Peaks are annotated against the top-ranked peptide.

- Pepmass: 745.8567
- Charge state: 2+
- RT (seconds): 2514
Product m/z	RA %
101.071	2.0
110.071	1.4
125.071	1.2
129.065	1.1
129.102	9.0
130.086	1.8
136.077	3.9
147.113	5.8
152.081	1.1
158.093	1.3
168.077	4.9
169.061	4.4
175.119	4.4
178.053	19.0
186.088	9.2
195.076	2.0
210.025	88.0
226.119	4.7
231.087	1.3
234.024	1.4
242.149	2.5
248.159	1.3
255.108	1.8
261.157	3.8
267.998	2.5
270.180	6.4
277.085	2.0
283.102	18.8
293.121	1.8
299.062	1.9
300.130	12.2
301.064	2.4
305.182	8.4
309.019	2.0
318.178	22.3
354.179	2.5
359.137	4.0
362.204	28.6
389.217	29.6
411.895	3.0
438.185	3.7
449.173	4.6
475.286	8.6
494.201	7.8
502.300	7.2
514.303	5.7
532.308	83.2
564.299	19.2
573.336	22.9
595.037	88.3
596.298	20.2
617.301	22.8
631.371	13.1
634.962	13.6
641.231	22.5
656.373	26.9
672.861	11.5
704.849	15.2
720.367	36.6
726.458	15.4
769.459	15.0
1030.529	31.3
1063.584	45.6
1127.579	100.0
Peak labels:
a(1): 101.071
y(1)-H2O: 129.102
y(1)-NH3: 130.086
y(1): 147.113
a(2): 158.093
b(2)-H2O: 168.077
b(2)-NH3: 169.061
b(2): 186.088
internal LAG: 242.149
y(2): 261.157
b(3)-NH3: 283.102
b(3): 300.130
y(3): 318.178
internal PNM[Oxidation]: 359.137
y(4): 389.217
b(5)-NH3: 494.201
y(5): 502.300
y(11)-CH4SO++: 564.299
y(6): 573.336
y(11)++: 596.298
b(6)-NH3: 641.231
y(7)-CH4SO: 656.373
y(7): 720.367
y(8)-CH4SO: 769.459
Shortlist:
#1 QGNPNM[Oxidation]IM[Oxidation]ALAGNK: 0.99
Modified residues: oxidation on M6 and oxidation on M8
Monoisotopic mass: 1489.7017 Da
Precursor mass error: -1.9 ppm
Intensity explained: 32%
Bonds covered: 9 of 13
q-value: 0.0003
Protein match: Uncharacterized protein (CHLRE_12g517400v5, A8J6A0)
Position in protein: 112-125
Protein's organism: Chlamydomonas reinhardtii
Order not fixed by the main ion series: Q1-G2, P4-I7

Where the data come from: Derived from Chlamydomonas reinhardtii. Digestion protease: trypsin. Which instrument? Q Exactive HF.